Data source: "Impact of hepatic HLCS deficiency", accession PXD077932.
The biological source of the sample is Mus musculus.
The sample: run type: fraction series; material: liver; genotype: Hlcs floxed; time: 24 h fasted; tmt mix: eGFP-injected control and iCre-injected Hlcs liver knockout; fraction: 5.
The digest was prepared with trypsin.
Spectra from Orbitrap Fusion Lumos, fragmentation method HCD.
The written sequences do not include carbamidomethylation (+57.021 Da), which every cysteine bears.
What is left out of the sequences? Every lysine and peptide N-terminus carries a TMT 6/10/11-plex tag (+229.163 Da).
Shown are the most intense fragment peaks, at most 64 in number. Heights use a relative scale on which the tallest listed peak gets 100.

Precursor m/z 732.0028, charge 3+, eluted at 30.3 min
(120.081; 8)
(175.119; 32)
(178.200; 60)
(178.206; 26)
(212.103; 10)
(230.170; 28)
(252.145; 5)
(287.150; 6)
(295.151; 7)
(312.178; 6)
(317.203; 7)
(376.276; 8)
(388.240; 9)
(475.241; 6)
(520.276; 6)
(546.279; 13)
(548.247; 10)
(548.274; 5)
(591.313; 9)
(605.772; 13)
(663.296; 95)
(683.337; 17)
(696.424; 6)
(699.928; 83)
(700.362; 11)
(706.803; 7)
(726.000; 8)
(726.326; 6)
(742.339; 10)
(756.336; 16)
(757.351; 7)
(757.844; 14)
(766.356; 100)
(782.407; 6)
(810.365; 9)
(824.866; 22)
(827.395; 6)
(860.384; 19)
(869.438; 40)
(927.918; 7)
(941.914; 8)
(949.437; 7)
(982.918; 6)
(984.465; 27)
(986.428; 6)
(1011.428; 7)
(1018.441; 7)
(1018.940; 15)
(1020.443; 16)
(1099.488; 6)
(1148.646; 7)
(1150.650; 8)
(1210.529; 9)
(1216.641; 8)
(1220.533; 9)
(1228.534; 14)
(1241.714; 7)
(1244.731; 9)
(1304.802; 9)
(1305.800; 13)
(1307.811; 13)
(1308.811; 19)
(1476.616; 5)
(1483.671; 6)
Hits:
  SACDFREDDSVHAYHR (very strong, 99%)
Modifications: only the fixed ones
Theoretical neutral mass: 2192.9861 Da
Intensity explained: 58%
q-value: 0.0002
Protein: Endonuclease G, mitochondrial (Endog, O08600)
Protein positions: 108-123
Protein's organism: Mus musculus
Order not shown by the fragments: none
Peak labels:
immonium F	120.08
y1	175.12
tag ion	230.17
y2-17	295.15
y2	312.18
b1	317.20
b2	388.24
y3	475.24
a3	520.28
y4	546.28
internal DFRE	548.25
b3	548.27
b8^2	605.77
b4	663.30
y5	683.34
b10^2	706.80
p-18^3	726.00
p-17^3	726.33
b11^2	756.34
y12-18^2	757.35
y12-17^2	757.84
y12^2	766.36
y6	782.41
b5	810.37
b12^2	824.87
b13^2	860.38
y7	869.44
b14^2	941.91
b6-17	949.44
y8	984.47
y9	1099.49
b8	1210.53
y10	1228.53